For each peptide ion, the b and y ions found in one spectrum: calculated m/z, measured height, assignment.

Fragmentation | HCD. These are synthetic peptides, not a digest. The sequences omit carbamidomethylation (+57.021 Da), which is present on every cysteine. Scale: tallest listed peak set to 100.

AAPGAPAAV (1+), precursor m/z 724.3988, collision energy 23
240.134	2	b3+
297.156	1	b4+
357.213	48	y4+
368.193	15	b5+
428.250	2	y5+
465.246	6	b6+
536.283	5	b7+
582.325	100	y7+
607.320	14	b8+

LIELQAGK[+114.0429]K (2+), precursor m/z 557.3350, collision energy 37
147.113	9	y1+
227.175	90	b2+
323.188	1	y5++
356.218	45	b3+
379.730	2	y6++
389.251	37	y2+
446.272	69	y3+
469.302	2	b4+
484.282	3	b8++
517.309	100	y4+
597.361	1	b5+
645.368	37	y5+
758.452	61	y6+
887.495	100	y7+
1000.579	12	y8+

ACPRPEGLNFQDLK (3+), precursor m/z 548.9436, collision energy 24
232.075	15	b2+
260.197	2	y2+
650.351	2	y5+
707.378	100	y12++
764.394	3	y6+

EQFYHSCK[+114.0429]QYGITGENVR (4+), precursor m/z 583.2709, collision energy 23
175.119	4	y1+
258.108	6	b2+
274.187	3	y2+
287.651	5	y5++
338.175	57	y6++
388.230	18	y3+
394.717	4	y7++
517.273	21	y4+
552.581	4	b12+++
574.294	100	y5+
586.263	3	b13+++
588.281	2	y14+++
642.636	11	y15+++
675.342	96	y6+
691.658	30	y16+++
771.825	3	b11++
788.426	7	y7+
813.389	3	y13++
828.367	8	b12++
845.448	9	y8+
1008.511	3	y9+

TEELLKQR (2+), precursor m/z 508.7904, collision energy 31
175.119	13	y1+
231.098	66	b2+
272.682	1	y4++
303.178	18	y2+
329.224	7	y5++
360.140	43	b3+
393.745	35	y6++
431.272	48	y3+
458.267	22	y7++
473.224	15	b4+
544.357	64	y4+
586.308	2	b5+
657.441	56	y5+
786.483	100	y6+
842.462	2	b7+
915.526	8	y7+

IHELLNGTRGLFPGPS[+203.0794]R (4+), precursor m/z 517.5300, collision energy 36
175.119	32	y1+
251.150	100	b2+
380.193	57	b3+
493.277	10	b4+
546.301	11	b10++
562.283	9	y3+
619.305	9	y4+
676.378	11	b12++
844.460	37	y14++

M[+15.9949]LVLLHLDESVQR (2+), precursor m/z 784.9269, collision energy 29
175.119	10	y1+
261.127	38	b2+
303.178	4	y2+
360.195	72	b3+
473.279	30	b4+
489.278	14	y4+
492.249	30	y8++
548.791	14	y9++
586.363	10	b5+
605.333	26	y10++
618.321	24	y5+
654.867	32	y11++
711.409	6	y12++
723.422	14	b6+
733.348	32	y6+
836.506	8	b7+
846.432	46	y7+
951.533	6	b8+
983.490	100	y8+
1080.576	4	b9+
1096.575	48	y9+
1209.659	44	y10+
1308.727	10	y11+

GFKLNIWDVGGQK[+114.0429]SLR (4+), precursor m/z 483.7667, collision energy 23
175.119	4	y1+
205.097	5	b2+
288.203	2	y2+
309.190	2	y4++
320.186	3	y8+++
333.192	2	b3+
373.219	3	y5++
375.235	9	y3+
401.730	7	y6++
420.555	17	y10+++
430.241	54	y7++
446.276	2	b4+
458.249	5	y11+++
479.775	40	y8++
487.758	5	b8++
537.289	100	y9++
560.319	34	b5+
576.657	20	y14+++
594.314	2	b11++
617.373	6	y4+
625.679	3	y15+++
630.328	69	y10++
673.403	52	b6+
686.870	3	y11++
802.453	4	y6+
859.482	15	b7+
958.543	2	y8+
974.509	4	b8+

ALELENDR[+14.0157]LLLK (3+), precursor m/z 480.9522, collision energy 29
147.113	12	y1+
185.128	21	b2+
260.197	10	y2+
314.171	2	b3+
373.281	2	y3+
443.279	5	y7++
486.365	1	y4+
507.801	13	y8++
564.343	42	y9++
628.864	100	y10++
656.482	4	y5+
685.406	14	y11++
771.509	2	y6+
885.552	4	y7+
1014.594	6	y8+
1127.678	1	y9+

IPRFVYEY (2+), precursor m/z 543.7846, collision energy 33
182.081	100	y1+
211.144	2	b2+
307.195	2	b5++
311.124	4	y2+
367.245	8	b3+
453.248	3	b7++
474.187	2	y3+
514.314	12	b4+
613.382	62	b5+
776.445	87	b6+
876.425	8	y6+
905.488	94	b7+
973.478	54	y7+

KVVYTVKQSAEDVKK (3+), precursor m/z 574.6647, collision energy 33
147.113	58	y1+
228.171	50	b2+
275.208	50	y2+
327.239	25	b3+
374.276	50	y3+
452.740	8	y8++
473.790	8	b8++
489.303	17	y4+
490.302	12	b4+
516.788	25	y9++
566.322	12	y10++
591.350	17	b5+
616.846	25	y11++
617.346	21	b11++
618.346	12	y5+
674.859	25	b12++
689.383	33	y6+
690.419	29	b6+
698.378	54	y12++
747.912	100	y13++
776.415	71	y7+
788.441	12	b14++
797.446	54	y14++
818.513	12	b7+
904.473	42	y8+
1032.568	29	y9+
1131.637	8	y10+
1232.684	8	y11+
1233.684	4	b11+
1348.711	4	b12+

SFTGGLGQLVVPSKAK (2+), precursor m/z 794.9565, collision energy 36
147.113	4	y1+
218.150	7	y2+
235.108	15	b2+
336.155	4	b3+
346.245	8	y3+
433.277	6	y4+
450.198	3	b5+
530.330	100	y5+
563.282	2	b6+
629.398	24	y6+
728.466	13	y7+
841.551	12	y8+
861.446	2	b9+
969.609	3	y9+
1026.631	18	y10+
1139.715	3	y11+
1196.736	3	y12+
1253.758	5	y13+
1354.805	4	y14+

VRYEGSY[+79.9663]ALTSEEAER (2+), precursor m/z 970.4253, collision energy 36
175.119	100	y1+
256.177	43	b2+
304.162	6	y2+
375.199	58	y3+
419.240	14	b3+
504.241	45	y4+
548.283	70	b4+
605.304	13	b5+
610.771	4	b10++
633.284	7	y5+
692.336	5	b6+
720.316	33	y6+
821.364	47	y7+
920.891	15	y15++
934.448	25	y8+
1005.485	28	y9+
1006.403	23	b8+
1119.487	25	b9+
1248.514	6	y10+
1335.546	12	y11+
1392.568	50	y12+
1436.609	12	b12+
1565.652	6	b13+
1684.674	15	y14+
1765.732	5	b15+